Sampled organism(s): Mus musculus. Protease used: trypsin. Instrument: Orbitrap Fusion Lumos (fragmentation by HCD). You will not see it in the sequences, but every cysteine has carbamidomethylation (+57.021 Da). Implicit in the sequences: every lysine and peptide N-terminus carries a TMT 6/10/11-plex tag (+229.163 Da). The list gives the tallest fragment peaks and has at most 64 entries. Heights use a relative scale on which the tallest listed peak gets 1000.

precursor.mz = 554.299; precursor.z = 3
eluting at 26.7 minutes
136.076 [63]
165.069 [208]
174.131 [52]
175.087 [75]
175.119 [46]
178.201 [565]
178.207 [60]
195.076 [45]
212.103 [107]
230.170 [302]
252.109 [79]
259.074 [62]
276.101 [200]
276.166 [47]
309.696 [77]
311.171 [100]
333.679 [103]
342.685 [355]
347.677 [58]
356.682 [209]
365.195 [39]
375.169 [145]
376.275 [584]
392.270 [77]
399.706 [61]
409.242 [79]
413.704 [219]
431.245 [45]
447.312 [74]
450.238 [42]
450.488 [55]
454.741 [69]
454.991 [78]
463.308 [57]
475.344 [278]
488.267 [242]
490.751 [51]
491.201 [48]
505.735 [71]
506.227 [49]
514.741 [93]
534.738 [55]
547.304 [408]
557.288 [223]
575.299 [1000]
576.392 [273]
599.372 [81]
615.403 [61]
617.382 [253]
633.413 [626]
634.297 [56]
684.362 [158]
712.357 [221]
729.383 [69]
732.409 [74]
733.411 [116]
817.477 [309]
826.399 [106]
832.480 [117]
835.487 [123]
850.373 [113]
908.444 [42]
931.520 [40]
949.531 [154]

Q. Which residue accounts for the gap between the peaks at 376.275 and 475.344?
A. The residue mass of valine (V) is 99.068, which matches the gap of 99.069.

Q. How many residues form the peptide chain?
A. 12 amino acid residues.

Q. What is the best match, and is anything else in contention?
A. GGSGSHNW[Oxidation]GTVK, probable, 90%

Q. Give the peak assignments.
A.
ion	m/z
cleaved tag	230.170
HN internal	252.109
b6-H2O++	347.677
b6++	356.682
y1	376.275
y5-H2O++	409.242
b7++	413.704
b3	431.245
y2	475.344
b4	488.267
b8-H2O++	505.735
b8-NH3++	506.227
b8++	514.741
b9-NH3++	534.738
a5	547.304
b5-H2O	557.288
b5	575.299
y3	576.392
y4-H2O	615.403
y4	633.413
a6	684.362
b6	712.357
y5-H2O	817.477
b7	826.399
y5	835.487
y6-H2O	931.520
y6	949.531

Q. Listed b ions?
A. b3, b4, b5, b6, b7 and b8.

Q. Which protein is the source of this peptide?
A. SERPINE1 mRNA-binding protein 1 (Serbp1, Q9CY58), residues 217 to 228.

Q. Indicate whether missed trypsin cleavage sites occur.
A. No missed sites.

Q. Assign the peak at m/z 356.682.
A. The peak at m/z 356.682 comes from b6++, that is, the first 6 residues (GGSGSH), charge 2+.